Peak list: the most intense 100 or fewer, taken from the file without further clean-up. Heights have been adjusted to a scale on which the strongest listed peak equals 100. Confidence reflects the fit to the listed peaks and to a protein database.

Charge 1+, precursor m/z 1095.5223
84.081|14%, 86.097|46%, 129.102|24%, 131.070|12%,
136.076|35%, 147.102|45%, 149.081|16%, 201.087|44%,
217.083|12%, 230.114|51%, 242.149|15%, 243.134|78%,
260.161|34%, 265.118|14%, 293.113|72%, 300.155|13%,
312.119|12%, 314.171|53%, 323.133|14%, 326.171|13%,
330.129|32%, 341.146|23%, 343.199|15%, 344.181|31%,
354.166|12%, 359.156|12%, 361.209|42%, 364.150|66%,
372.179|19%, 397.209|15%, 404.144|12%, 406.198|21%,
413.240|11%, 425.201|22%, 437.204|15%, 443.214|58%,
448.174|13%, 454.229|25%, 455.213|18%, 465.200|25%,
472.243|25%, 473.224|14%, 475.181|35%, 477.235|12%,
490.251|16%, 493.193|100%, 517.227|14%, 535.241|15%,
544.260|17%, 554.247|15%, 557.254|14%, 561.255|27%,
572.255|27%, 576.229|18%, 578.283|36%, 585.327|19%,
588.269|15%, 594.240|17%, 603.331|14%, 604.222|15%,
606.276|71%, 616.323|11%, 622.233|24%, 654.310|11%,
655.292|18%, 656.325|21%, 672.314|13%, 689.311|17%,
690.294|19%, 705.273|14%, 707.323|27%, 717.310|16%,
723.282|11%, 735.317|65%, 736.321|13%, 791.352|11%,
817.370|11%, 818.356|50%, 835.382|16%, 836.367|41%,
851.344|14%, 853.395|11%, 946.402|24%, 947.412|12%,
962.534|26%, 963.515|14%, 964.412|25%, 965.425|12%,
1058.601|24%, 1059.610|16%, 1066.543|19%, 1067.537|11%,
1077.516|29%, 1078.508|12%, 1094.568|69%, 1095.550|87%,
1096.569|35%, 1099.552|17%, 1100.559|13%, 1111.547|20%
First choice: YEAELETQL
Confidence in the match: confident, 99%
Competing matches: none
Molecular formula: C48H74N10O19 | Monoisotopic mass: 1094.5132 Da | Precursor error: +1.7 ppm | Intensity explained: 48% | Source protein: Nuclear distribution protein nudE homolog 1 (NDE1, Q9NXR1) | Taxon: Homo sapiens
Ion assignments:
- 493.19: b4
- 293.11: b2
- 606.28: b5
- 364.15: b3
- 735.32: b6
- 443.21: EAEL internal
- 314.17: AEL internal
- 818.36: b7-H2O
- 86.10: immonium L/I
- 361.21: y3
- 836.37: b7
- 578.28: a5
- 475.18: b4-H2O
- 136.08: immonium Y
- 260.16: y2
- 330.13: EAE internal
- 344.18: LET internal
- 1077.52: prec-H2O
- 707.32: a6
- 472.24: y4-H2O
- 465.20: a4
- 341.15: ETQ-H2O internal
- 372.18: ELE internal
- 585.33: y5-H2O
- 717.31: b6-H2O
- 490.25: y4
- 343.20: y3-H2O
- 242.15: y2-H2O
- 588.27: b5-H2O
- 265.12: a2
- 603.33: y5
- 473.22: y4-NH3
- 326.17: LET-H2O internal
- 736.32: b6 isotope
- 354.17: ELE-H2O internal
- 312.12: EAE-H2O internal
- 359.16: ETQ internal

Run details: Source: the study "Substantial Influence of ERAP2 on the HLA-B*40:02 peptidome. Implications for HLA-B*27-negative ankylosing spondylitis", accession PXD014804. Sample origin: Homo sapiens. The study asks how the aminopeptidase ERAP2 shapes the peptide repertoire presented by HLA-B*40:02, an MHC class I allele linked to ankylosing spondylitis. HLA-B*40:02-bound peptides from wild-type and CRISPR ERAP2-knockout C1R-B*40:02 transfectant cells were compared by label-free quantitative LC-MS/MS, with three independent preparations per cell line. Recorded for this sample: strain: HMy2.C1R transfected with HLA-B*40:02; material: B lymphoblastoid cells; extract: HLA class I-bound peptides (W6/32 immunoaffinity, acid elution). There was no protease digestion in this experiment. The spectra come from Q Exactive, and fragmentation was by HCD.